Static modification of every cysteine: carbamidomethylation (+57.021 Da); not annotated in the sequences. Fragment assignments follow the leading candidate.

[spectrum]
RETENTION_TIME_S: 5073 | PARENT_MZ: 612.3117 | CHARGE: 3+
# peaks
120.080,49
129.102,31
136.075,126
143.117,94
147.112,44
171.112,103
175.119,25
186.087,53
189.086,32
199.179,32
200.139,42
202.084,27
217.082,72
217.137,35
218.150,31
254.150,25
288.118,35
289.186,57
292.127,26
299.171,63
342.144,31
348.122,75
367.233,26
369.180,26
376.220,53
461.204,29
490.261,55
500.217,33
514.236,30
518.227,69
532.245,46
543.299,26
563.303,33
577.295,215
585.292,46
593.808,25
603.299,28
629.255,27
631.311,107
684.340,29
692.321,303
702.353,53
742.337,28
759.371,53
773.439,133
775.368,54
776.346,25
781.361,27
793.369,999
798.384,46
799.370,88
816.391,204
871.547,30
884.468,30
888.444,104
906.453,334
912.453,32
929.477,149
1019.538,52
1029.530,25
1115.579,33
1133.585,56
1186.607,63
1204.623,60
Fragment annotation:
y1-H2O	129.10
a2	143.12
y1	147.11
b2	171.11
internal AN	186.09
internal SE-CO	189.09
y2-H2O	200.14
internal SN	202.08
internal SE	217.08
y2	218.15
internal ASE	288.12
y3	289.19
internal IAN	299.17
internal SEM	348.12
b4-H2O	369.18
y4	376.22
internal SEMI	461.20
y5	490.26
b5-H2O	500.22
b5	518.23
y6	577.30
y12-H2O(2+)	593.81
b6	631.31
b7-H2O	684.34
y7	692.32
b7	702.35
y8-H2O	775.37
y8-NH3	776.35
y8	793.37
b8-H2O	798.38
b8-NH3	799.37
b8	816.39
y9-H2O	888.44
y9	906.45
b9-NH3	912.45
b9	929.48
y10	1019.54
y11-H2O	1115.58
y11	1133.59
y12-H2O	1186.61
y12	1204.62
Interpretation: VASEMIANLLTDSNSAAK
Probability correct: 0.99
Modifications: none; Monoisotopic mass: 1833.9142 Da; Precursor error: -0.5 ppm; Explained intensity: 81%; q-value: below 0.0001; Protein match: Pyrophosphate--fructose 6-phosphate 1-phosphotransferase (PFKII, A0A125YKV6); Location: 862-879; Species: Toxoplasma gondii; Stretches of unproven order: V1-A2, S3-M5

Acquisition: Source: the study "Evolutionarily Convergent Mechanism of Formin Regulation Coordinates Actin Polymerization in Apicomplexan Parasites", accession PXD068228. Source species: Toxoplasma gondii ME49. The sample: strain: ME49; extract: in-gel tryptic digest. Cleaved with trypsin. Run on Orbitrap Eclipse.